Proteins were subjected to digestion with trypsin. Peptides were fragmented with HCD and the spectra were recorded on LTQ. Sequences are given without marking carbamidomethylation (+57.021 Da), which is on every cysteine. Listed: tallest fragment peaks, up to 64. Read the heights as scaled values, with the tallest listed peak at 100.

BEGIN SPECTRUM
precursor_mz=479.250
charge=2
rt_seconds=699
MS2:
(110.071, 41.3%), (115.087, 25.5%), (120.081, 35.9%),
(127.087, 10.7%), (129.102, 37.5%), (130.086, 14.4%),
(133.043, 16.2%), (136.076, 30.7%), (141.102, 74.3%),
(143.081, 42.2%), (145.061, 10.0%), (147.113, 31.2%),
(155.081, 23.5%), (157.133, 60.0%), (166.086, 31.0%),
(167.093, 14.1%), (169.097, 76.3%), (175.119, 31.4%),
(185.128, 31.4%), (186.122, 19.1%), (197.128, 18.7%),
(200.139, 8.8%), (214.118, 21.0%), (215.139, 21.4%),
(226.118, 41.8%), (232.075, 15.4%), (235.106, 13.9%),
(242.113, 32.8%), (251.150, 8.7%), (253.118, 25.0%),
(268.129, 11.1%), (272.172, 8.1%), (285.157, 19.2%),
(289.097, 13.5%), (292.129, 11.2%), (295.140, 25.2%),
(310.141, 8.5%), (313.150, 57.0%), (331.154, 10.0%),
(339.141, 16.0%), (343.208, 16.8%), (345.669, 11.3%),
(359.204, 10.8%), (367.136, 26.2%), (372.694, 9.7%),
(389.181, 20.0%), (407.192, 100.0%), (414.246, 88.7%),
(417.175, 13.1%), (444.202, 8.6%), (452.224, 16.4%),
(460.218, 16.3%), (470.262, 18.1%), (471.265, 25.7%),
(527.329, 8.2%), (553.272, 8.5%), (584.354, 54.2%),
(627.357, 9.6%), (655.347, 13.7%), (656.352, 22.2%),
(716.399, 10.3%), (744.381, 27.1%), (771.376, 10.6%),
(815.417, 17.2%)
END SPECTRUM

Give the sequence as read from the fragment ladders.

Precursor (2+) at m/z 479.250: neutral mass 956.485 Da.

Here is the y series, read from the C-terminus and starting from water plus a proton (19.018):
y1 175.119: +156.101 = R
y? 414.246: +239.127 = a gap of unknown composition
y? 527.329: +113.083 = L/I
y? 584.354: +57.025 = G
y? 744.381: +160.027 = C(+57.02)
y? 815.417: +71.036 = A
Subtracting the last y ion from MH+: 142.08 = possibly A + A

b series (read from the N-terminus; start 1.007, a proton):
b2 143.081: +142.074 = possibly A + A
b3 214.118: +71.037 = A

Together the steps give (142.074 Da)ACGL(239.127 Da)R, with each open stretch written as its mass. Each L may be isoleucine.

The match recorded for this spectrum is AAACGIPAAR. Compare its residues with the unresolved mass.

142.074 = AA (calculated 142.074)
239.127 = PAA (calculated 239.127)
Calculated mass 956.486 Da; observed 956.485 Da.

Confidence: 99%
Peak assignments:
115.087,a(2)
133.043,imm. C(cam)
143.081,b(2)
175.119,y(1)
186.122,a(3)
214.118,b(3)
289.097,int(ACG)
372.694,y(7) 2+
414.246,y(4)
527.329,y(5)
584.354,y(6)
744.381,y(7)
815.417,y(8)